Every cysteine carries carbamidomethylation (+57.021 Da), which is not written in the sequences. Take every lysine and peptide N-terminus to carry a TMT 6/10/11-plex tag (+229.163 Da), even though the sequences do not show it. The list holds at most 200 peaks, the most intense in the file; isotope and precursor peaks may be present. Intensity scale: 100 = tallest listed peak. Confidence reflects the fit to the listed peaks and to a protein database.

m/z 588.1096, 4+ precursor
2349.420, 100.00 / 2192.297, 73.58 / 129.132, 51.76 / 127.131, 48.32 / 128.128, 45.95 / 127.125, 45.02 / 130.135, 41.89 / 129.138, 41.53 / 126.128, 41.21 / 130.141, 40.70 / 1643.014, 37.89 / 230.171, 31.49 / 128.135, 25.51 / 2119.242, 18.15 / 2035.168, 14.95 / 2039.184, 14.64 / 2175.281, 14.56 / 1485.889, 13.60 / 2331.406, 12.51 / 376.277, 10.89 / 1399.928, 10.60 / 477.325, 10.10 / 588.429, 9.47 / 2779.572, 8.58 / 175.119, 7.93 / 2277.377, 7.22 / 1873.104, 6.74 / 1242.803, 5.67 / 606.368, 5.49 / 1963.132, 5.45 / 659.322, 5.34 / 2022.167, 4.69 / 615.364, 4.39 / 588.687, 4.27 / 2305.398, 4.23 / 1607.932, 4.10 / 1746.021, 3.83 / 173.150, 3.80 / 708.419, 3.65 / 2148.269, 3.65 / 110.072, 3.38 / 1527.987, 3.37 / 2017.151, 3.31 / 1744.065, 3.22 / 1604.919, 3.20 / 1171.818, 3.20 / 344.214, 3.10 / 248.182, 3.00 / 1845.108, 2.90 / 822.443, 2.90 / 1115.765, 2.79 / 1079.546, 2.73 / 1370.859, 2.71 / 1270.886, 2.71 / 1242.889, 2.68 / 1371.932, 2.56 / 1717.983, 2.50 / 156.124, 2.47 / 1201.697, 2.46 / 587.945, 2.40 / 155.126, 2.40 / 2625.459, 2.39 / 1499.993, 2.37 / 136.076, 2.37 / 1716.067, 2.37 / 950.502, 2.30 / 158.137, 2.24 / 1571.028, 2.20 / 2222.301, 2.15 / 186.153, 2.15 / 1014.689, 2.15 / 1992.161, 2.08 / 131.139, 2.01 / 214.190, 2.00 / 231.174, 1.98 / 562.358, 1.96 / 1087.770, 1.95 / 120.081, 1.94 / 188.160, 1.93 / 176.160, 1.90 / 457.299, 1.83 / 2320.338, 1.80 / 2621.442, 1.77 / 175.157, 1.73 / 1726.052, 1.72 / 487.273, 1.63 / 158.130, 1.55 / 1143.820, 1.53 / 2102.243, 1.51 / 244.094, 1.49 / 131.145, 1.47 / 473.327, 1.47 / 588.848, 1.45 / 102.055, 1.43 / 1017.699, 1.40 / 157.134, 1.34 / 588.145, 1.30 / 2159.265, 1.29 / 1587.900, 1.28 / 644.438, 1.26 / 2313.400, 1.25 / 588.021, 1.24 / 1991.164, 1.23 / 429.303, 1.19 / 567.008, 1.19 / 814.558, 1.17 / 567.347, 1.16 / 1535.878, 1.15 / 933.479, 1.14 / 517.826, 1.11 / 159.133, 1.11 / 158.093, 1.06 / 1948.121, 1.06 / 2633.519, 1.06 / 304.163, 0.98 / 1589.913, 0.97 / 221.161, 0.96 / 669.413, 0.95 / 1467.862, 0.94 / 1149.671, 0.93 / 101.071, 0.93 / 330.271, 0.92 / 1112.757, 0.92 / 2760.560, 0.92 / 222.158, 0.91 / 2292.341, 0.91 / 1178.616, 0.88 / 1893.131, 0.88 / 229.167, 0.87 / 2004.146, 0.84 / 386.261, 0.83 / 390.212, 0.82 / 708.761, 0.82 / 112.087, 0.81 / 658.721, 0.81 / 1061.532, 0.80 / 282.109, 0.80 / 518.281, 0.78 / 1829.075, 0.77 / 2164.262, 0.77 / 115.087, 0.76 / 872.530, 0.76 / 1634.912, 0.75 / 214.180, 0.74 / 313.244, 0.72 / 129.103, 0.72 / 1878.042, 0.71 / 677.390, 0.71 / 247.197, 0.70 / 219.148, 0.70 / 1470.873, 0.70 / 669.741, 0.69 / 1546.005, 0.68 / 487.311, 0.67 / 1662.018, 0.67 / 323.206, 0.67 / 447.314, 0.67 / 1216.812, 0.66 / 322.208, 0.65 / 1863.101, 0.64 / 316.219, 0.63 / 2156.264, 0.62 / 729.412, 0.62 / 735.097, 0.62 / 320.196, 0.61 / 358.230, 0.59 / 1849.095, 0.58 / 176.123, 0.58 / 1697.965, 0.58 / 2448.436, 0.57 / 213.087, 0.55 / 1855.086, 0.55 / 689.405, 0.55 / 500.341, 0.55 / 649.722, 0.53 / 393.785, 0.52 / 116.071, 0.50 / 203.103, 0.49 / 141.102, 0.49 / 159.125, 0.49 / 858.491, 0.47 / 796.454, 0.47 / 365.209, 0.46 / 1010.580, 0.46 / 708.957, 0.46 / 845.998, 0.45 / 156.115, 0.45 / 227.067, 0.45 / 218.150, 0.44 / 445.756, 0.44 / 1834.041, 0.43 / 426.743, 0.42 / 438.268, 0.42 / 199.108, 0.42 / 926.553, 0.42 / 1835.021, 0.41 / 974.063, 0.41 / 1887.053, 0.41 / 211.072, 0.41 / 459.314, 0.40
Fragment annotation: 2349.420 -> prec; 129.132 -> reporter ion; 127.131 -> reporter ion; 128.128 -> reporter ion; 127.125 -> reporter ion; 130.135 -> reporter ion; 129.138 -> reporter ion; 126.128 -> reporter ion; 130.141 -> reporter ion; 1643.014 -> b8; 230.171 -> whole tag; 128.135 -> reporter ion; 376.277 -> y1; 1399.928 -> b6; 477.325 -> y2; 1873.104 -> b10; 606.368 -> y3; 1527.987 -> b7; 1744.065 -> b9; 1171.818 -> b4; 344.214 -> b1; 1845.108 -> a10; 822.443 -> y5; 1079.546 -> y7; 1270.886 -> b5; 1242.889 -> a5; 1371.932 -> a6; 1499.993 -> a7; 1716.067 -> a9; 950.502 -> y6; 131.139 -> reporter ion; 231.174 -> whole tag M+1; 457.299 -> b2; 1726.052 -> b9-H2O; 1143.820 -> a4; 131.145 -> reporter ion; 102.055 -> imm. E; 429.303 -> a2; 814.558 -> b3; 1535.878 -> y9; 933.479 -> y6-NH3; 669.413 -> y11³⁺; 101.071 -> imm. Q; 1178.616 -> y8; 1893.131 -> y10; 658.721 -> b11³⁺; 1061.532 -> y7-H2O; 872.530 -> b9²⁺; 669.741 -> y11³⁺ M+1; 316.219 -> a1; 1855.086 -> b10-H2O; 689.405 -> y4-H2O; 459.314 -> y2-H2O
Peptide candidates:
1. NLKKVEQDTETK - 99%
PTMs: only the fixed ones
Share of listed intensity explained: 63%
Backbone bonds with an ion: 11 of 11
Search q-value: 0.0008
Protein: Insulin-like growth factor 2 mRNA-binding protein 1 (IGF2BP1, Q9NZI8)
Position in protein: 298-309
Taxon: Homo sapiens
Precursor neutral mass: 2348.409 Da
Residues whose order the peaks leave open: none

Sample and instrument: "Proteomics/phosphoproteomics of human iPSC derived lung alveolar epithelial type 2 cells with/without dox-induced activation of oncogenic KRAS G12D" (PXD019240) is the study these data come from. Species sampled: Homo sapiens. Recorded for this sample: strain: iPSC line with NKX2-1 GFP and SFTPC tdTomato reporters; material: iPSC-derived alveolar epithelial type 2 cells; genotype: doxycycline-inducible KRAS G12D in AAVS1; extract: whole proteome; tmt mix: doxycycline vs vehicle. The digesting enzyme was trypsin. Data acquired on Q Exactive HF-X. Fragments with a clear isotope pattern were recalculated as singly charged ions.